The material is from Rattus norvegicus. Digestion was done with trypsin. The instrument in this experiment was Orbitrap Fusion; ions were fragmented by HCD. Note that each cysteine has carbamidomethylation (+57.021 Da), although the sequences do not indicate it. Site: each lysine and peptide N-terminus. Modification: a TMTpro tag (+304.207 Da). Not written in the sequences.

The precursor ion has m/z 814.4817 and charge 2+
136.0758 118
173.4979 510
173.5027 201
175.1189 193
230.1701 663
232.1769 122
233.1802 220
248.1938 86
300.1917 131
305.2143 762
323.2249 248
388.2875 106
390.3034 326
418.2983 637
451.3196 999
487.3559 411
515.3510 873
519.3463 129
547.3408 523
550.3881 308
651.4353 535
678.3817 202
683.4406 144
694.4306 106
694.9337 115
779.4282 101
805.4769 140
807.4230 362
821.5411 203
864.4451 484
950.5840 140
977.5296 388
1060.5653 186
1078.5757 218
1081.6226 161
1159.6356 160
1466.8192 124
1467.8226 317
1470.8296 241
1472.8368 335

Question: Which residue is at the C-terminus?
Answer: Lysine, written K.

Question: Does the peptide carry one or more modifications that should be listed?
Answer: None to report.

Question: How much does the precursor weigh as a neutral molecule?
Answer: 1626.949 Da = 2 × (m/z − 1.00728).

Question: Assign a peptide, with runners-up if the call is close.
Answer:
* LEMEGITVK (prob. 99%)

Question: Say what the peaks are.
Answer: 451.3196 y1; 550.3881 y2; 651.4353 y3; 821.5411 y5; 950.5840 y6; 1081.6226 y7; 418.2983 b1; 547.3408 b2; 678.3817 b3; 807.4230 b4; 864.4451 b5; 977.5296 b6; 1078.5757 b7; 1060.5653 b7-H2O; 1159.6356 b8-H2O; 390.3034 a1; 519.3463 a2; 779.4282 a4; 805.4769 precursor-H2O 2+; 305.2143 whole tag